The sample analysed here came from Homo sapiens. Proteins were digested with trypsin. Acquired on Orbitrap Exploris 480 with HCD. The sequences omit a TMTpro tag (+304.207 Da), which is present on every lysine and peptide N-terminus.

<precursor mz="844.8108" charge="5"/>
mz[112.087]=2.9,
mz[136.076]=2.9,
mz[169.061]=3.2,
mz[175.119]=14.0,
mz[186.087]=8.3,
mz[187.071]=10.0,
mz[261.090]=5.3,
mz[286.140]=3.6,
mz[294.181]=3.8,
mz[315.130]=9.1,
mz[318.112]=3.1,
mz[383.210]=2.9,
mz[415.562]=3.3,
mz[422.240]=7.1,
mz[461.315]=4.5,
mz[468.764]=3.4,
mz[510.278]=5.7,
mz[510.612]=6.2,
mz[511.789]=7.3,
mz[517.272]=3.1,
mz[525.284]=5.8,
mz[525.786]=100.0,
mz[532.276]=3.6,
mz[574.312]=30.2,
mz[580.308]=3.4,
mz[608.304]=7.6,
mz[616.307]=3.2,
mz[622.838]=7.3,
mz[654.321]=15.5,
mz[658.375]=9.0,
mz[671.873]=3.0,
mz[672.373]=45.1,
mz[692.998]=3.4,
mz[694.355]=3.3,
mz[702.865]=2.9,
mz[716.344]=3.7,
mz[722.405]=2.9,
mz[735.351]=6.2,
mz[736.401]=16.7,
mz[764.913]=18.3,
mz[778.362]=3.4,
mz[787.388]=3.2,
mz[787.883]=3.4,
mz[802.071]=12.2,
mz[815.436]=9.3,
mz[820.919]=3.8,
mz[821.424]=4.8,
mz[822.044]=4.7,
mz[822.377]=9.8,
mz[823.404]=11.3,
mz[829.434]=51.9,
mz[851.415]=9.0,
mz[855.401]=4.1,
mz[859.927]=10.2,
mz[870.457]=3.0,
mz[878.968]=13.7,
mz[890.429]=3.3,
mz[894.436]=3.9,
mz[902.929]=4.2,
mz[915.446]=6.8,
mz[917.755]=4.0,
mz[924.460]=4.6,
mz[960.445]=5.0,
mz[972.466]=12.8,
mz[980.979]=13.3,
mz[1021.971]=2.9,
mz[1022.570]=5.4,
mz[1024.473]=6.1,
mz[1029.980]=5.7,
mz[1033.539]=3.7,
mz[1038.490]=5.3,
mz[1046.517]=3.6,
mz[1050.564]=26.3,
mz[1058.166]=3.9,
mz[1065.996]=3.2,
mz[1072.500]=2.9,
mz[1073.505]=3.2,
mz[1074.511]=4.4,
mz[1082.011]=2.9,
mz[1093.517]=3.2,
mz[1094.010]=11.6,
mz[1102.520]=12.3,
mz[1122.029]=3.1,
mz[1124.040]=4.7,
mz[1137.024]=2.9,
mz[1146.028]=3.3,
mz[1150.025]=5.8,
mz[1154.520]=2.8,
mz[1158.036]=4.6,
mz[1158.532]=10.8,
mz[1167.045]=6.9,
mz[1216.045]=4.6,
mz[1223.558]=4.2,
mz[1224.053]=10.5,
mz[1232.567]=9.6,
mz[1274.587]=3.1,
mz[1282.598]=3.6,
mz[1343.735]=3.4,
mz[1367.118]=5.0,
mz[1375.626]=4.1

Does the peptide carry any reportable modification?
No, none to report.

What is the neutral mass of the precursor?
Take the m/z, subtract 1.00728, multiply what remains by 5, and you get 4219.018 Da.

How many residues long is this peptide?
The peptide has 35 residues.

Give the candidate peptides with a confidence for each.
RPQYSNPPVQGEVMEGADNQGAGEQGRPVRQNMYR
ID confidence: 0.99

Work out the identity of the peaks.
y1 = 175.119 | y8++ = 532.276 | y11++ = 702.865 | y15++ = 859.927 | y16+++ = 616.307 | y17++ = 980.979 | y17+++ = 654.321 | y18++ = 1038.490 | y19+++ = 716.344 | y20++ = 1102.520 | y20+++ = 735.351 | y21++ = 1167.045 | y21+++ = 778.362 | y22++ = 1232.567 | y22+++ = 822.044 | b1 = 461.315 | b5++ = 468.764 | b6 = 1050.564 | b6++ = 525.786 | b7++ = 574.312 | b8++ = 622.838 | b9 = 1343.735 | b9++ = 672.373 | b10++ = 736.401 | b11++ = 764.913 | b12++ = 829.434 | b13++ = 878.968 | y8-NH3 = 1046.517 | y11-NH3++ = 694.355 | y13-NH3++ = 787.388 | y15-NH3++ = 851.415 | y16-NH3++ = 915.446 | y17-NH3++ = 972.466 | y18-NH3++ = 1029.980 | y20-H2O++ = 1093.517 | y20-NH3++ = 1094.010 | y21-H2O++ = 1158.036 | y21-NH3++ = 1158.532 | y22-H2O++ = 1223.558 | y22-NH3++ = 1224.053 | b6-NH3 = 1033.539 | b6-NH3++ = 517.272 | b12-NH3++ = 820.919 | b13-NH3++ = 870.457 | b18-NH3++ = 1122.029 | a6 = 1022.570 | internal GE-H2O = 169.061 | internal QG = 186.087 | internal GE = 187.071 | internal ME = 261.090 | internal GEV = 286.140 | internal PPV = 294.181 | internal QGE = 315.130 | internal MEG = 318.112 | internal PPVQ = 422.240 | internal PPVQGE = 608.304 | Imm-R-NH3 = 112.087 | Imm-Y = 136.076 | y13-NH3++ 13C = 787.883 | b12-NH3++ 13C = 821.424 | y22+++ 13C = 822.377

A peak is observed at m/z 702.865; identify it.
m/z 702.865: y11++, the last 11 residues (QGRPVRQNMYR), charge 2+.

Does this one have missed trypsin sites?
1 missed, following R30.